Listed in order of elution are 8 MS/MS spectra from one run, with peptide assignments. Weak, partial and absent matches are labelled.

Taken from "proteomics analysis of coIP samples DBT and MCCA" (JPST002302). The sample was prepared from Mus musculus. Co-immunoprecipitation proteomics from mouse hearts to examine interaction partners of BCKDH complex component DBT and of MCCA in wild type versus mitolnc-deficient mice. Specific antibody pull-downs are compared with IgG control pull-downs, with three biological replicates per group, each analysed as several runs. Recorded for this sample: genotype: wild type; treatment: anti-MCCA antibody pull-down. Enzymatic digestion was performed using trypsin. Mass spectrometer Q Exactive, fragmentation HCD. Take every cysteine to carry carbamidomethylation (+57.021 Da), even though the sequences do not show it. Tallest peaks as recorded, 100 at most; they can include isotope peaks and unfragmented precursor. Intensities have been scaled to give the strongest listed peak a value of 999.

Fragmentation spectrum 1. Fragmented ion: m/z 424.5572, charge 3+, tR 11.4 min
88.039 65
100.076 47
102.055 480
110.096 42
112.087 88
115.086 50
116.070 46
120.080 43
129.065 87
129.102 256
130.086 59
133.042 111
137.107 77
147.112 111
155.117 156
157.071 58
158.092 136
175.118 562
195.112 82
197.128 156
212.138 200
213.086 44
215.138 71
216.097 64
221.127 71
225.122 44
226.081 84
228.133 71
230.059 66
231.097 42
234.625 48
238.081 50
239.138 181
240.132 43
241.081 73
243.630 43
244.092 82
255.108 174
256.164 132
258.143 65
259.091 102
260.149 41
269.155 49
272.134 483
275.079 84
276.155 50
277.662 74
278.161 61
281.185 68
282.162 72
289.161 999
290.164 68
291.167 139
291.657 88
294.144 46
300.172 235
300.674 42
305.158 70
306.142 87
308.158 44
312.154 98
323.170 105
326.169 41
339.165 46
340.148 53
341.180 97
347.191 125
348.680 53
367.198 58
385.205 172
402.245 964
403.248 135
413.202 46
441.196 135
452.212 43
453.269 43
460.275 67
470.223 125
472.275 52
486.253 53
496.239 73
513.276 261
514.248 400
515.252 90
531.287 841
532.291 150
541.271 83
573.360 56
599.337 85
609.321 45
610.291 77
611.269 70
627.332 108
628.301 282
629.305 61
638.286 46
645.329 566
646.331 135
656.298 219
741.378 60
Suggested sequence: [+26.0157]-TKEEINELNR
Conf.: 0.85
Competing matches: anything else (0.15)
Mass error: -1.5 ppm | Protein: Keratin, type II cuticular Hb5 (Krt85, Q9Z2T6) | Neutral mass: 1270.650 Da
Peaks accounted for: 100.08 a1 | 102.06 immonium E | 112.09 immonium R-NH3 | 158.09 y1-NH3 | 175.12 y1 | 216.10 internal NE-CO | 226.08 internal NE-H2O | 228.13 internal IN | 231.10 internal EE-CO | 239.14 b2-NH3 | 240.13 internal KE-H2O | 241.08 internal EE-H2O | 244.09 internal NE | 256.16 b2 | 258.14 internal KE | 259.09 internal EE | 272.13 y2-NH3 | 289.16 y2 | 290.16 y2 isotope | 323.17 y5++ | 367.20 b3-H2O | 385.21 b3 | 402.25 y3 | 403.25 y3 isotope | 486.25 a4 | 496.24 b4-H2O | 513.28 y4-H2O | 514.25 b4 | 515.25 b4 isotope | 531.29 y4 | 532.29 y4 isotope | 599.34 a5 | 609.32 b5-H2O | 627.33 b5 | 628.30 y5-NH3 | 629.31 y5-NH3 isotope | 645.33 y5 | 646.33 y5 isotope | 741.38 b6

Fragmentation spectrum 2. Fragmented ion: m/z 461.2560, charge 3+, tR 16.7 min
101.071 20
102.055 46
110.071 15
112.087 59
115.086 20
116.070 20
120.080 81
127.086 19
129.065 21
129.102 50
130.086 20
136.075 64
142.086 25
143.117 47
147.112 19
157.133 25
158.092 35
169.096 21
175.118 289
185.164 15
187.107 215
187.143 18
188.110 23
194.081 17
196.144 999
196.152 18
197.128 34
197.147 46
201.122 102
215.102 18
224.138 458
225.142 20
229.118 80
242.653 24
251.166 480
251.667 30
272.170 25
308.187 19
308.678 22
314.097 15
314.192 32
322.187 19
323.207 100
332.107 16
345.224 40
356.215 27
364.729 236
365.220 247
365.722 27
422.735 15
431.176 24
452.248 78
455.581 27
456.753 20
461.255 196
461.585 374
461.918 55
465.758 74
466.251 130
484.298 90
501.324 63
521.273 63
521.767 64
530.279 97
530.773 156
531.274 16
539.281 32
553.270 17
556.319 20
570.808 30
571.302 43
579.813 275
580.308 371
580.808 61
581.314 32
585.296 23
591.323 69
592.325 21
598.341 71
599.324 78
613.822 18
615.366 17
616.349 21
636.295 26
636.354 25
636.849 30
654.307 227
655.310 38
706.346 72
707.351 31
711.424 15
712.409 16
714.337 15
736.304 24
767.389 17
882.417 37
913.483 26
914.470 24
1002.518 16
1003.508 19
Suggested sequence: not identified
Neutral mass: 1380.746 Da

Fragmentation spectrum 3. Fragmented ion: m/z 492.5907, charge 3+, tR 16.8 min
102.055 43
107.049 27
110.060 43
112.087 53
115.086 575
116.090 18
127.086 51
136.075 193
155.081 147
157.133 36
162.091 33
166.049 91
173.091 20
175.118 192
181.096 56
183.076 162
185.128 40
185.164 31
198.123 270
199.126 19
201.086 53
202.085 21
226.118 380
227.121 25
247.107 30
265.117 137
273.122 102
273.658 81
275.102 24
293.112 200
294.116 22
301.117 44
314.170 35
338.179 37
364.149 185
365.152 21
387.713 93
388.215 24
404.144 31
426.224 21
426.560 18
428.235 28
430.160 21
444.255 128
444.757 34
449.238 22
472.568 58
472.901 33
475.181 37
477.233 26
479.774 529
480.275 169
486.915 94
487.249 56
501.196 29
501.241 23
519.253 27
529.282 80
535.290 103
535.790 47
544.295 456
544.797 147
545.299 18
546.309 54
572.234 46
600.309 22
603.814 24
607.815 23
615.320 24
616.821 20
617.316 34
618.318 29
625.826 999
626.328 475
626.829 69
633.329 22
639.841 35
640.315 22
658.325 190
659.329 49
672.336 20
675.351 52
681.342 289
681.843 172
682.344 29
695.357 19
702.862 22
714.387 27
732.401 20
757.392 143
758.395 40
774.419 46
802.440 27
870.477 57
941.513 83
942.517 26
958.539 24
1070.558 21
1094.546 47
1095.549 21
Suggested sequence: [+26.0157]-AQYEALVETNRR
Conf.: 0.80
Competing matches: anything else (0.20)
Neutral mass: 1474.750 Da
Peaks accounted for: 102.06 immonium E | 112.09 immonium R-NH3 | 136.08 immonium Y | 157.13 internal AL-CO | 173.09 internal EA-CO | 175.12 y1 | 183.08 internal EA-H2O | 185.13 internal AL | 198.12 a2 | 199.13 a2 isotope | 201.09 internal EA | 226.12 b2 | 227.12 b2 isotope | 265.12 internal YE-CO | 273.66 y4++ | 275.10 internal YE-H2O | 293.11 internal YE | 294.12 internal YE isotope | 314.17 internal EAL | 338.18 y5++ | 364.15 internal YEA | 365.15 internal YEA isotope | 387.71 y6++ | 388.22 y6++ isotope | 428.24 y3-NH3 | 444.26 y7++ | 444.76 y7++ isotope | 477.23 internal YEAL | 479.77 y8++ | 480.28 y8++ isotope | 486.92 p-NH3+++ | 487.25 p-NH3+++ isotope | 501.20 b4-NH3 | 501.24 internal ETNR | 529.28 y4-NH3 | 535.29 y9-H2O++ | 535.79 y9-H2O++ isotope | 544.30 y9++ | 544.80 y9++ isotope | 545.30 y9++ 2nd isotope | 546.31 y4 | 572.23 b5-NH3 | 616.82 y10-H2O++ | 617.32 y10-NH3++ | 625.83 y10++ | 626.33 y10++ isotope | 626.83 y10++ 2nd isotope | 658.33 y5-NH3 | 659.33 y5-NH3 isotope | 675.35 y5 | 681.34 y11-NH3++ | 681.84 y11-NH3++ isotope | 682.34 y11-NH3++ 2nd isotope | 757.39 y6-NH3 | 758.40 y6-NH3 isotope | 774.42 y6 | 870.48 y7-NH3 | 941.51 y8-NH3 | 942.52 y8-NH3 isotope | 958.54 y8 | 1070.56 y9-NH3

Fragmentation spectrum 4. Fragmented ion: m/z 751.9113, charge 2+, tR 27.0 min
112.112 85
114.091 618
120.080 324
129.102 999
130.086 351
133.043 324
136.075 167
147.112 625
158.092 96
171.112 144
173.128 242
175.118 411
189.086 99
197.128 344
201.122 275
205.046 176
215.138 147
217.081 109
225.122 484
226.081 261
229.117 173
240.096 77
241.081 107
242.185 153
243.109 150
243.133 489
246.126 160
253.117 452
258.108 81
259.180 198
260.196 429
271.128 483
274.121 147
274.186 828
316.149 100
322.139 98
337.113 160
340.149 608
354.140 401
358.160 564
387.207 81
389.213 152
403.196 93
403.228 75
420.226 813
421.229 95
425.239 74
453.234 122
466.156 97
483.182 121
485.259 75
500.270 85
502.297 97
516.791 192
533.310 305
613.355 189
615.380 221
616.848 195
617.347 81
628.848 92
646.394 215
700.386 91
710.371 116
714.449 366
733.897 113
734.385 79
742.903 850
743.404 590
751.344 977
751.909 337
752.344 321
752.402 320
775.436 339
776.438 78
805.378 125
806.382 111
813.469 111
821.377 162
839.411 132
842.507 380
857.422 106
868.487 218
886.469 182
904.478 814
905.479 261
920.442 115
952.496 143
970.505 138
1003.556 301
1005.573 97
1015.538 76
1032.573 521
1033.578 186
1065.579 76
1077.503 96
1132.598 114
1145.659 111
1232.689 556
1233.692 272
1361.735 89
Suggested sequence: [+42.0106]-VESLKEELICLK
Conf.: 0.45
Competing matches: [+42.0106]-VESLKEELLCLK (0.45)
Neutral mass: 1501.808 Da
Peaks accounted for (best match): 114.09 a1 | 129.10 y1-H2O | 130.09 y1-NH3 | 133.04 immonium C(cam) | 147.11 y1 | 173.13 internal SL-CO | 189.09 internal ES-CO | 201.12 internal SL | 217.08 internal ES | 242.19 y2-H2O | 243.13 a2 | 246.13 internal IC-CO | 253.12 b2-H2O | 260.20 y2 | 271.13 b2 | 274.12 internal IC | 340.15 b3-H2O | 358.16 b3 | 387.21 internal LIC | 403.20 y3-NH3 | 420.23 y3 | 421.23 y3 isotope | 453.23 b4-H2O | 485.26 internal EELI | 500.27 internal LKEE | 516.79 y8++ | 533.31 y4 | 616.85 y10++ | 617.35 y10++ isotope | 646.39 y5 | 710.37 b6-H2O | 742.90 p-H2O++ | 743.40 p-H2O++ isotope | 751.91 p++ | 775.44 y6 | 776.44 y6 isotope | 839.41 b7-H2O | 857.42 b7 | 886.47 y7-H2O | 904.48 y7 | 905.48 y7 isotope | 952.50 b8-H2O | 970.51 b8 | 1015.54 y8-NH3 | 1032.57 y8 | 1033.58 y8 isotope | 1065.58 b9-H2O | 1145.66 y9 | 1232.69 y10 | 1233.69 y10 isotope | 1361.74 y11

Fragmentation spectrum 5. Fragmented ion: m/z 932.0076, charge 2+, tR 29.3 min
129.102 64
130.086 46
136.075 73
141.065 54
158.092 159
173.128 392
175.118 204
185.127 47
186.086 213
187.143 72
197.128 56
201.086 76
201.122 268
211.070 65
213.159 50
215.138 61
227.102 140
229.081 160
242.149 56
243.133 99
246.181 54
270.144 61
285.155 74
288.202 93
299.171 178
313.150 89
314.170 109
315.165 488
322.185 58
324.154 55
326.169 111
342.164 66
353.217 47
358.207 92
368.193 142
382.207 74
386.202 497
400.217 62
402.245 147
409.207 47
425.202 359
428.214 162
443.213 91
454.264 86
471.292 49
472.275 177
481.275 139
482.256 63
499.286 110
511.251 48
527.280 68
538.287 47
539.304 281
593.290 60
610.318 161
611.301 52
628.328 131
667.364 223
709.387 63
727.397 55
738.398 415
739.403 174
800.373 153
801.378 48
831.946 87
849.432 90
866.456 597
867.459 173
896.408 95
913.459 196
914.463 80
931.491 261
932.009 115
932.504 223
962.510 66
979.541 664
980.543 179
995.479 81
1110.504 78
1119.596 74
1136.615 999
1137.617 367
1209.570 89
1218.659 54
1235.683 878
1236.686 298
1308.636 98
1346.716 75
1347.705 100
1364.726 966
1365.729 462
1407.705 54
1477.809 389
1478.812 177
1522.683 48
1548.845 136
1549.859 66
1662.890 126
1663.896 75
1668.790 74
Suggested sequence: TVNALEIE[+14.0157]LQAQHNLR
Conf.: 0.90
Formula: C80H135N25O26 | Mass error: -0.2 ppm | Neutral mass: 1862.001 Da
Peaks accounted for: 158.09 y1-NH3 | 173.13 a2 | 175.12 y1 | 185.13 internal AL | 186.09 internal NA | 201.12 b2 | 215.14 internal LE-CO | 242.15 internal LQ | 243.13 internal LE | 285.16 internal VNA | 288.20 y2 | 299.17 internal NAL | 314.17 internal ALE | 315.17 b3 | 358.21 a4 | 368.19 b4-H2O | 386.20 b4 | 402.25 y3 | 428.21 internal NALE | 471.29 a5 | 481.28 b5-H2O | 482.26 b5-NH3 | 499.29 b5 | 539.30 y4 | 610.32 b6-H2O | 611.30 b6-NH3 | 628.33 b6 | 667.36 y5 | 738.40 y6 | 739.40 y6 isotope | 831.95 y14++ | 849.43 y7-NH3 | 866.46 y7 | 867.46 y7 isotope | 932.01 p++ | 932.50 p++ isotope | 962.51 y8-NH3 | 979.54 y8 | 980.54 y8 isotope | 1218.66 y10-NH3 | 1235.68 y10 | 1236.69 y10 isotope | 1346.72 y11-H2O | 1347.71 y11-NH3 | 1364.73 y11 | 1365.73 y11 isotope | 1477.81 y12 | 1478.81 y12 isotope | 1548.85 y13 | 1549.86 y13 isotope | 1662.89 y14 | 1663.90 y14 isotope

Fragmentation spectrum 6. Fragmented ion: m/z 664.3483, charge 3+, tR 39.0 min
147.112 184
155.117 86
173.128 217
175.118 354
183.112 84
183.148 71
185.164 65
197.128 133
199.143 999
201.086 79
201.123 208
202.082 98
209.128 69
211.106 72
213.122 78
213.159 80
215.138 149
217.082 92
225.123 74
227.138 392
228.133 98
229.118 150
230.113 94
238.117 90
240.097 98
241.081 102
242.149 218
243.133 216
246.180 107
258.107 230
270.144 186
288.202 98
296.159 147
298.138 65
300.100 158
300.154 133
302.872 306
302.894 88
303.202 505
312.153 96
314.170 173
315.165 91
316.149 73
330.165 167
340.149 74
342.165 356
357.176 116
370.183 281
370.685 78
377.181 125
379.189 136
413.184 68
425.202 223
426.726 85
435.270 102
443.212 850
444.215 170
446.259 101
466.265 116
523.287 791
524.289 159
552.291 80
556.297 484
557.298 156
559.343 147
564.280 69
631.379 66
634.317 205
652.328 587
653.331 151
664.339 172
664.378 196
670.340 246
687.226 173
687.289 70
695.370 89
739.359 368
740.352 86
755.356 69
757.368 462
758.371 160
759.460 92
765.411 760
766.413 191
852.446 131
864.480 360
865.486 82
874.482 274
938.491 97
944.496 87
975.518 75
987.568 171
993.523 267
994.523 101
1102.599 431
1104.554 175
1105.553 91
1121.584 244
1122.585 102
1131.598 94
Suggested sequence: [+26.0157]-LSSELNSLQEVLEGYKR
Conf.: 0.90
Mass error: -7.0 ppm | Neutral mass: 1990.023 Da
Peaks accounted for: 173.13 internal SL-CO | 175.12 y1 | 183.11 internal SL-H2O | 185.16 internal VL-CO | 199.14 a2 | 201.12 internal SL | 202.08 internal NS | 209.13 b2-H2O | 211.11 internal EV-H2O | 213.16 internal VL | 215.14 internal EL-CO | 217.08 internal SE | 225.12 internal EL-H2O | 227.14 b2 | 228.13 internal LN | 229.12 internal EV | 230.11 internal QE-CO | 240.10 internal QE-H2O | 242.15 internal LQ | 243.13 internal EL | 258.11 internal QE | 296.16 b3-H2O | 300.15 internal LEG | 312.15 internal SEL-H2O | 314.17 b3 | 315.17 internal LNS | 330.17 internal SEL | 357.18 internal ELN | 425.20 b4-H2O | 443.21 b4 | 444.22 b4 isotope | 552.29 y9-H2O++ | 556.30 b5 | 557.30 b5 isotope | 634.32 y5-H2O | 652.33 b6-H2O | 653.33 b6-H2O isotope | 670.34 b6 | 739.36 b7-H2O | 740.35 b7-NH3 | 757.37 b7 | 758.37 b7 isotope | 765.41 y6 | 766.41 y6 isotope | 852.45 b8-H2O | 864.48 y7 | 865.49 y7 isotope | 975.52 y8-H2O | 993.52 y8 | 994.52 y8 isotope | 1104.55 y9-NH3 | 1105.55 y9-NH3 isotope | 1121.58 y9 | 1122.59 y9 isotope

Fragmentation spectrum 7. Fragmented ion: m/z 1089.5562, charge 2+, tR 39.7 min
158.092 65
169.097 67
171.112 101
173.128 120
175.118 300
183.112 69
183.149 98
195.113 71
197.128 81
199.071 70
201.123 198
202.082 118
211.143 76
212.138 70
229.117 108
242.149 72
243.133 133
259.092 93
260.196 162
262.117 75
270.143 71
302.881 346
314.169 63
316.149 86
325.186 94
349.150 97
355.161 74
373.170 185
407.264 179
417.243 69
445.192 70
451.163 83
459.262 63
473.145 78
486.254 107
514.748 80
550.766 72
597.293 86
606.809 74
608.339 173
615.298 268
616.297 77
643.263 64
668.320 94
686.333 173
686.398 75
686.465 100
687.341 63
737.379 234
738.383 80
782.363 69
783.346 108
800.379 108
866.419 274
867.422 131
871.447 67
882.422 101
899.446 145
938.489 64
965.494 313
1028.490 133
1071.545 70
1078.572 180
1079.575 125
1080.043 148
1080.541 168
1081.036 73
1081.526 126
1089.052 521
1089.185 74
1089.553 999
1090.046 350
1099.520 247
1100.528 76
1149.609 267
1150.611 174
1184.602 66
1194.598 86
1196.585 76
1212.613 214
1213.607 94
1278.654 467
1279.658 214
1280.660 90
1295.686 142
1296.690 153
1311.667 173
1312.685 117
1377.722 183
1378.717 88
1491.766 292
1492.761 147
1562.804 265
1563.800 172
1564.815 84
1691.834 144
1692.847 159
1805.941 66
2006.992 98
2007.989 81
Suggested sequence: [+43.0058]-KSDLEANVEALVEESNFLK
Conf.: 0.85
Competing matches: anything else (0.15)
Formula: C94H152N24O35 | Mass error: +5.8 ppm | Neutral mass: 2177.098 Da
Peaks accounted for: 260.20 y2 | 314.17 internal LEA | 316.15 internal SDL | 349.15 internal SNF | 407.26 y3 | 445.19 internal SDLE | 550.77 b10++ | 608.34 y5 | 737.38 y6 | 738.38 y6 isotope | 866.42 y7 | 867.42 y7 isotope | 882.42 b8-H2O | 965.49 y8 | 1078.57 y9 | 1079.58 y9 isotope | 1089.55 p++ | 1090.05 p++ isotope | 1149.61 y10 | 1150.61 y10 isotope | 1196.59 b11-NH3 | 1278.65 y11 | 1279.66 y11 isotope | 1280.66 y11 2nd isotope | 1377.72 y12 | 1378.72 y12 isotope | 1491.77 y13 | 1492.76 y13 isotope | 1562.80 y14 | 1563.80 y14 isotope | 1564.82 y14 2nd isotope | 1691.83 y15 | 1692.85 y15 isotope | 2006.99 y18 | 2007.99 y18 isotope

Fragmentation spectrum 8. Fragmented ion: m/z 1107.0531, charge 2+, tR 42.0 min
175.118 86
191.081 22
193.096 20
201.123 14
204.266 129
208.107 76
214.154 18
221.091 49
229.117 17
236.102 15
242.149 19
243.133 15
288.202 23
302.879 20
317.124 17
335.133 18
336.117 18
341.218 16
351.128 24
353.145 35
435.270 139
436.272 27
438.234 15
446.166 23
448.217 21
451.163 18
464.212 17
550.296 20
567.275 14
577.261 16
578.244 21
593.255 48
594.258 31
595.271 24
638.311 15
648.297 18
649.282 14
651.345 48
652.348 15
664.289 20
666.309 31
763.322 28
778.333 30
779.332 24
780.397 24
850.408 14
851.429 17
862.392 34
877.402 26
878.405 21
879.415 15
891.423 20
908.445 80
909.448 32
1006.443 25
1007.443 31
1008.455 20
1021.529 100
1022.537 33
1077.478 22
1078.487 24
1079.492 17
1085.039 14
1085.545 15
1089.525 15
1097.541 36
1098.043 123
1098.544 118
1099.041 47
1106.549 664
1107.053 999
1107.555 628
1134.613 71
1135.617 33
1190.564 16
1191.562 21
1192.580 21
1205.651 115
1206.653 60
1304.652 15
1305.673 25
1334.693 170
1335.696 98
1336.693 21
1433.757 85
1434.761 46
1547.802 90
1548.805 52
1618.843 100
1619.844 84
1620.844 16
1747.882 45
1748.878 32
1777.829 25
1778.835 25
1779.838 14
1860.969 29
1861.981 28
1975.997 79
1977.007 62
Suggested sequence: KSDLEANVEALIQETDFLR with a sodium ion in place of a proton (+21.982 Da); the site is not settled
Conf.: 0.90
Neutral mass: 2212.092 Da
Peaks accounted for: 175.12 y1 | 201.12 internal VE-CO | 214.15 internal IQ-CO | 229.12 internal VE | 242.15 internal IQ | 243.13 internal LE | 288.20 y2 | 335.13 b3-H2O | 336.12 b3-NH3 | 353.15 b3 | 435.27 y3 | 436.27 y3 isotope | 448.22 b4-H2O | 550.30 y4 | 567.28 a5 | 577.26 b5-H2O | 578.24 b5-NH3 | 595.27 b5 | 638.31 a6 | 648.30 b6-H2O | 649.28 b6-NH3 | 651.35 y5 | 652.35 y5 isotope | 666.31 b6 | 763.32 b7-NH3 | 862.39 b8-NH3 | 891.42 y7-NH3 | 908.45 y7 | 909.45 y7 isotope | 1021.53 y8 | 1022.54 y8 isotope | 1098.04 p-H2O++ | 1098.54 p-H2O++ isotope | 1099.04 p-H2O++ 2nd isotope | 1107.05 p++ | 1107.56 p++ isotope | 1134.61 y9 | 1135.62 y9 isotope | 1192.58 b11 | 1205.65 y10 | 1206.65 y10 isotope | 1305.67 b12 | 1334.69 y11 | 1335.70 y11 isotope | 1336.69 y11 2nd isotope | 1433.76 y12 | 1434.76 y12 isotope | 1547.80 y13 | 1548.81 y13 isotope | 1618.84 y14 | 1619.84 y14 isotope | 1620.84 y14 2nd isotope | 1747.88 y15 | 1748.88 y15 isotope | 1860.97 y16 | 1861.98 y16 isotope